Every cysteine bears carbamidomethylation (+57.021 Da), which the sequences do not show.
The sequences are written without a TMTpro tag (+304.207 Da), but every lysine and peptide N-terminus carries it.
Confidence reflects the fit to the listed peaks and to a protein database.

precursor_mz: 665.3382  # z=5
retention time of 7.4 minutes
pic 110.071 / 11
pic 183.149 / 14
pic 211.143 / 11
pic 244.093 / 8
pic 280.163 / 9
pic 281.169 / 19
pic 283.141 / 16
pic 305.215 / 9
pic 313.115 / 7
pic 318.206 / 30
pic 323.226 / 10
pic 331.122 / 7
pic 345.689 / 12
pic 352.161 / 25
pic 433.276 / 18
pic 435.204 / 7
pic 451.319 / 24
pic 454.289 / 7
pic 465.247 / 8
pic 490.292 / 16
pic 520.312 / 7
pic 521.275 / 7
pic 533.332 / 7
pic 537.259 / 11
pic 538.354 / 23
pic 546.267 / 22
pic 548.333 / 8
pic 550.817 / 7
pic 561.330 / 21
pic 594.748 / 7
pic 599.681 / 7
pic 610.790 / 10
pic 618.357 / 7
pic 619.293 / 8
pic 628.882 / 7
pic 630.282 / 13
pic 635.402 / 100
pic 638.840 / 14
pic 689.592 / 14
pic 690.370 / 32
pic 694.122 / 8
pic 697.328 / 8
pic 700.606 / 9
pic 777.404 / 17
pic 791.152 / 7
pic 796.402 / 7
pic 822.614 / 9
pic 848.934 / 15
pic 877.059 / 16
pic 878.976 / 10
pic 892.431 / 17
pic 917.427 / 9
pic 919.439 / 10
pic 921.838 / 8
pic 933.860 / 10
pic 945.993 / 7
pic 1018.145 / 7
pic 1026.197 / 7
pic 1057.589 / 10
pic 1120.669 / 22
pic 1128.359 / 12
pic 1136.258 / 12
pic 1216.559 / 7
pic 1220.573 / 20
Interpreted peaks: [(451.319, "y1"), (538.354, "y2"), (635.402, "y3"), (318.206, "y3^2+"), (433.276, "b1"), (490.292, "b2"), (561.330, "b3"), (690.370, "b4"), (777.404, "b5"), (892.431, "b6"), (1220.573, "b9"), (550.817, "y8-NH3^2+"), (533.332, "a3"), (283.141, "PAN internal"), (313.115, "SDQ-H2O internal"), (331.122, "SDQ internal"), (305.215, "intact tag")]
Proposed peptides:
#1 QGAESDQAEPIICSSGAEAPANSLPSK	high
Monoisotopic mass: 3321.6644 Da
Error: -2.9 ppm
Intensity explained: 43%
Cleavages seen: 10 of 26
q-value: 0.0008
From protein: Mitochondrial antiviral-signaling protein (MAVS, Q7Z434)
Protein positions: 271-297

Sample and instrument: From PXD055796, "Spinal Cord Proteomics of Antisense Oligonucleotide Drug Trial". The sample comes from Homo sapiens. Sample conditions: run type: fraction series; material: spinal cord tissue; extract: high-pH reversed-phase peptide fraction; fraction: 55. Protease for the digest: trypsin. Instrument = Orbitrap Astral; fragmentation = HCD.